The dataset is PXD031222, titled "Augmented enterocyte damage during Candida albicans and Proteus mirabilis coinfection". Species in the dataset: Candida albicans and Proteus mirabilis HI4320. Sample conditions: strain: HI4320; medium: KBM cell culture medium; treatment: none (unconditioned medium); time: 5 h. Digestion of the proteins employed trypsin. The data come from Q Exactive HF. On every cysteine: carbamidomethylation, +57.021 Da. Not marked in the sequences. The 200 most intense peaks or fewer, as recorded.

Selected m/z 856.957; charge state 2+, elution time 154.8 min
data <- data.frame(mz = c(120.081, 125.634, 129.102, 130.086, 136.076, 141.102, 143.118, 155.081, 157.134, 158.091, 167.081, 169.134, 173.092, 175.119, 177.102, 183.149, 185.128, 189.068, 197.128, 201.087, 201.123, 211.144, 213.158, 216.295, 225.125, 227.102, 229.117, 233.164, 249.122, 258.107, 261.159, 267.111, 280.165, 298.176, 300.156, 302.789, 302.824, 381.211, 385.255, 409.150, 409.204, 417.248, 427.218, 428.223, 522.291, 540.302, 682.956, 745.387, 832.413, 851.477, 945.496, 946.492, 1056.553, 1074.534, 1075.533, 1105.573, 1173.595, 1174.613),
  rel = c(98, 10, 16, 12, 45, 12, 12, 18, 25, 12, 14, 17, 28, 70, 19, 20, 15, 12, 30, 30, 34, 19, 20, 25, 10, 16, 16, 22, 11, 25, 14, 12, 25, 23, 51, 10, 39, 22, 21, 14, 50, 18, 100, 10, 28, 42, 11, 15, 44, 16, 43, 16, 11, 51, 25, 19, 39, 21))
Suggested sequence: (+26)-LGTELVELSAQELER
How sure: probable
Modified residues: an acetaldehyde adduct on the N-terminus
Calculated mass: 1711.8992 Da
Explained intensity: 50%
Backbone bonds with an ion: 10 of 14
From protein: Dual-action ribosomal maturation protein DarP (darP, B4EX40)
Neutral mass: 1711.899 Da
Fragment matches: 427.22 = b4+, 175.12 = y1+, 1074.53 = y9+, 409.20 = b4-H2O+, 832.41 = y7+, 945.50 = y8+, 540.30 = b5+, 1173.60 = y10+, 201.12 = internal LS, 197.13 = b2+, 522.29 = b5-H2O+, 258.11 = internal QE, 280.17 = b3-H2O+, 1075.53 = y9+ 13C, 298.18 = b3+, 213.16 = internal LV, 417.25 = y3+, 169.13 = a2+, 229.12 = internal VE, 946.49 = y8+ 13C, 745.39 = y6+, 158.09 = y1-NH3+, 428.22 = b4+ 13C